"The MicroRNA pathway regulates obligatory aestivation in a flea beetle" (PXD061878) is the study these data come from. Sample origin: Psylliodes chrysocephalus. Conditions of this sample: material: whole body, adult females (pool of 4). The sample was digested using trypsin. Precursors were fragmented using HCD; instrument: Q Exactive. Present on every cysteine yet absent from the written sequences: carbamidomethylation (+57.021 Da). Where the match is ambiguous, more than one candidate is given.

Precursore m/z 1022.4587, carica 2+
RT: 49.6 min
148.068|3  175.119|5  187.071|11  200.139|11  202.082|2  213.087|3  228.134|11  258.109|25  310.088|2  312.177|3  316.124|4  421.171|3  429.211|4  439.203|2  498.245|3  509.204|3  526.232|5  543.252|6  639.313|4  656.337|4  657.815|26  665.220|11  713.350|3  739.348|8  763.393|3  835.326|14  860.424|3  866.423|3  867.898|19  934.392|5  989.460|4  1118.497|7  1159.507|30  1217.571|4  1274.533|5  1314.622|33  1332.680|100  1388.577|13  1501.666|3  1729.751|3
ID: NLSNNINDPQVGIHMSCM
Assignment confidence: 99%
Monoisotopic mass: 2042.8972 Da; Error: +2.8 ppm; Cleavages seen: 11 of 17; Protein: Uncharacterized protein (PSYICH_LOCUS75, A0A9P0G6J4); Measured neutral mass: 2042.903 Da; Termini: one end was not made by the enzyme
Peak assignments: 1159.507 -> y10, 835.326 -> y7, 1388.577 -> y12, 200.139 -> a2, 665.220 -> y5, 228.134 -> b2, 543.252 -> b5, 1274.533 -> y11, 934.392 -> y8, 639.313 -> b6-NH3, 656.337 -> b6, 429.211 -> b4, 316.124 -> int. SNN, 1729.751 -> y15, 1501.666 -> y13, 310.088 -> y2